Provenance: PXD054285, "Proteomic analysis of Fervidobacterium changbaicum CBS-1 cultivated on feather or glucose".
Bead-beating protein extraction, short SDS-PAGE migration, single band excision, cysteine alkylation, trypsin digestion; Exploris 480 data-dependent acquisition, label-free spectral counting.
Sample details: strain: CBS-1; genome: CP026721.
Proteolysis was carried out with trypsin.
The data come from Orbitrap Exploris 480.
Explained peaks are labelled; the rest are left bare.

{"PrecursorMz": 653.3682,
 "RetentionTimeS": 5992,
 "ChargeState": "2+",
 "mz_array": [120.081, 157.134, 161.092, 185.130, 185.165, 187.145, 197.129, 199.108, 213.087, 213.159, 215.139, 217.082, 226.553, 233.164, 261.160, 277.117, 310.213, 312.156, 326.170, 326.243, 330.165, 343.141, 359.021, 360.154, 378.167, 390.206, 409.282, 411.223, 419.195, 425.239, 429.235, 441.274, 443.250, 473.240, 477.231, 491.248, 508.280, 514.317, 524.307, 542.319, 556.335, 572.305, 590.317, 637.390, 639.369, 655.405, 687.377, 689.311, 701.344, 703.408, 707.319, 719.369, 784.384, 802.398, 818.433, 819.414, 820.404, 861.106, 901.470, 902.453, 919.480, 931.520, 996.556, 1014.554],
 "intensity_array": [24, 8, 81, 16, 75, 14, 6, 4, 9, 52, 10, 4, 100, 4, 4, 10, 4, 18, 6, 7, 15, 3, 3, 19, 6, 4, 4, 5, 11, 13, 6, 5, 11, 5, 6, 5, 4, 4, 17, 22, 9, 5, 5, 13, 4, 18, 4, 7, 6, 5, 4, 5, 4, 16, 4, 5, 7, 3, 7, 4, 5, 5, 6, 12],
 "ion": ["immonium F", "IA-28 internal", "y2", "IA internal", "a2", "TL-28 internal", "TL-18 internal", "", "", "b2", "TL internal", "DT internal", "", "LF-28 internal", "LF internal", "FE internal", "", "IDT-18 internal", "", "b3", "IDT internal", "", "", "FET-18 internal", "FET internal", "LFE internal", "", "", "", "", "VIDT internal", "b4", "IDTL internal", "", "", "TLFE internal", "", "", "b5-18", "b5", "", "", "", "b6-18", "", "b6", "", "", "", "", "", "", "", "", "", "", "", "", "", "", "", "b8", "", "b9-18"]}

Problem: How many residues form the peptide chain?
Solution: Number of residues: 12.

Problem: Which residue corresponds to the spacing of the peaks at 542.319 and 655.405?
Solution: The distance between the peaks is 113.086, which fits the residue mass of leucine or isoleucine (L/I), 113.084.

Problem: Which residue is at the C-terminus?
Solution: Alanine, A.

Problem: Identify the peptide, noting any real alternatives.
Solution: LVIDTLFETIAA
Probability correct: 99%
Alternatives: n/a

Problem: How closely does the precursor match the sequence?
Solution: Theoretical m/z = 653.3687, thus error = -0.7 ppm.

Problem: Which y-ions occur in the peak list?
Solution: y2.

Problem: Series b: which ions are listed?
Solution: b2, b3, b4, b5, b6 and b8.